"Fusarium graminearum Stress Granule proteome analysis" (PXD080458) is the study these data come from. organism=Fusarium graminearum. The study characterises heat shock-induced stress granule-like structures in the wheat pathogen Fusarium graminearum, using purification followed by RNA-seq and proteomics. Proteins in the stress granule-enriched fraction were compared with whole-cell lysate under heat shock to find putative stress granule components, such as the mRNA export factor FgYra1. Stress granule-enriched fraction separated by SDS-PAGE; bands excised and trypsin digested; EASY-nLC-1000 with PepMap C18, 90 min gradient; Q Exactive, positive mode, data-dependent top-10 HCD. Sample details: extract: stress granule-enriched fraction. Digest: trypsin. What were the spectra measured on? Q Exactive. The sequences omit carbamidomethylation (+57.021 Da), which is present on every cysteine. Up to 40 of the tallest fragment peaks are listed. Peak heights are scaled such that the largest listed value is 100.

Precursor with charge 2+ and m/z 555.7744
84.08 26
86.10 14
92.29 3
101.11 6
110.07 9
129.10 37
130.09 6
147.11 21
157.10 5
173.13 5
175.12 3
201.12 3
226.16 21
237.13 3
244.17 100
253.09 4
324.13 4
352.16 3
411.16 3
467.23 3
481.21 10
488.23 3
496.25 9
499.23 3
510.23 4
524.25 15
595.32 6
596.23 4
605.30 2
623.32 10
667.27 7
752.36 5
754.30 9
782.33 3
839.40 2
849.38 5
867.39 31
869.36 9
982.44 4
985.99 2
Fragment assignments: 147.11 [y1 +K], 244.17 [y2 +P], 488.23 [y4 +ED], 839.40 [y7 +DHV], 499.23 [y9^2 +SA], 201.12 [b2 +LS], 524.25 [b5 +ADH], 623.32 [b6 +V], 752.36 [b7 +E], 867.39 [b8 +D], 129.10 [y1-H2O], 130.09 [y1-NH3], 226.16 [y2-H2O], 605.30 [b6-H2O], 849.38 [b8-H2O], 173.13 [a2], 496.25 [a5], 595.32 [a6], 237.13 [int. HV], 253.09 [int. DH], 324.13 [int. ADH], 352.16 [int. DHV], 411.16 [int. SADH], 481.21 [int. DHVE], 84.08 [immonium K-NH3], 86.10 [immonium L/I], 101.11 [immonium K], 110.07 [immonium H]
First choice: LSADHVEDPK (confidence 0.99)
Mods: none
Formula: C47H75N13O18
Error: -0.9 ppm
Explained intensity: 87%
Protein's organism: Gibberella zeae
Observed mass: 1109.534 Da
Residues whose order the peaks leave open: D4-H5